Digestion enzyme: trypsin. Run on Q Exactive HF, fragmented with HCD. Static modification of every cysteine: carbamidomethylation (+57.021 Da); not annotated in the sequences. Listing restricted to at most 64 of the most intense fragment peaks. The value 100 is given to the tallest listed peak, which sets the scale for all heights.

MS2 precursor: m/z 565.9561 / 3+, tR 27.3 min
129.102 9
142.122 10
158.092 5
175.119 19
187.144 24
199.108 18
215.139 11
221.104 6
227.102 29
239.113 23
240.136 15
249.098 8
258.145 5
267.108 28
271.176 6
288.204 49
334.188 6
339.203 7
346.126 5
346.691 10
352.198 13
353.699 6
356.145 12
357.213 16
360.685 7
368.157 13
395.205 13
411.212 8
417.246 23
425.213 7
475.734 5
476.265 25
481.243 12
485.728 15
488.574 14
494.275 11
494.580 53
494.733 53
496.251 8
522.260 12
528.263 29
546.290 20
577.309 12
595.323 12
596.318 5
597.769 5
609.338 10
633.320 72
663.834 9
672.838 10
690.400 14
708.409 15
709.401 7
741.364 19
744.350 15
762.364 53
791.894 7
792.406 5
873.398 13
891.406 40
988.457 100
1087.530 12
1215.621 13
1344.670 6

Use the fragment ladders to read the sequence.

Charge 3+ and m/z 565.9561 put the neutral mass of the precursor at 1694.846 Da.

Start at 19.018 (water plus a proton) and follow the y series from the C-terminus:
y1 175.119: +156.101 = R
y2 288.204: +113.085 = L/I
y3 417.246: +129.042 = E
y4 546.290: +129.044 = E
y5 633.320: +87.030 = S
y6 762.364: +129.044 = E
y7 891.406: +129.042 = E
y8 988.457: +97.051 = P
y9 1087.530: +99.073 = V
y10 1215.621: +128.091 = K
y11 1344.670: +129.049 = E
Step from the last y ion to MH+: 351.18 = an unread stretch

b ladder, starting at 1.007 for a proton, read from the N-terminus:
b2 215.139: +214.132 = a gap that could be L/I + T
b3 352.198: +137.059 = H
b4 481.243: +129.045 = E
b5 609.338: +128.095 = K
b6 708.409: +99.071 = V

Reading, N- to C-terminus: {214.132}HEKVPEESEELR (unresolved stretches are given as masses). L stands for leucine or isoleucine, which have the same mass.

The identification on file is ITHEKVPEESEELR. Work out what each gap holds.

The gap of 214.132 is IT, calculated 214.132.
Its calculated mass is 1694.848 Da, and the precursor gives 1694.846.

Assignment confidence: secure, 99%
Ions assigned: 158.092 y1-NH3+, 175.119 y1+, 187.144 a2+, 199.108 PE-CO internal, 215.139 b2+, 221.104 TH-H2O internal, 227.102 PE internal, 239.113 TH internal, 240.136 EK-H2O internal, 249.098 HE-H2O internal, 258.145 EK internal, 267.108 HE internal, 271.176 y2-NH3+, 288.204 y2+, 334.188 b3-H2O+, 339.203 EKV-H2O internal, 346.126 EES internal, 352.198 b3+, 356.145 PEE internal, 357.213 EKV internal, 368.157 THE internal, 395.205 HEK internal, 417.246 y3+, 481.243 b4+, 485.728 y8-H2O++, 494.275 HEKV internal, 494.580 y12+++, 494.733 y8++, 496.251 THEK internal, 528.263 y13+++, 546.290 y4+, 609.338 b5+, 633.320 y5+, 663.834 y11-H2O++, 672.838 y11++, 690.400 b6-H2O+, 708.409 b6+, 741.364 y12++, 744.350 y6-H2O+, 762.364 y6+, 791.894 y13++, 873.398 y7-H2O+, 891.406 y7+, 988.457 y8+, 1087.530 y9+, 1215.621 y10+, 1344.670 y11+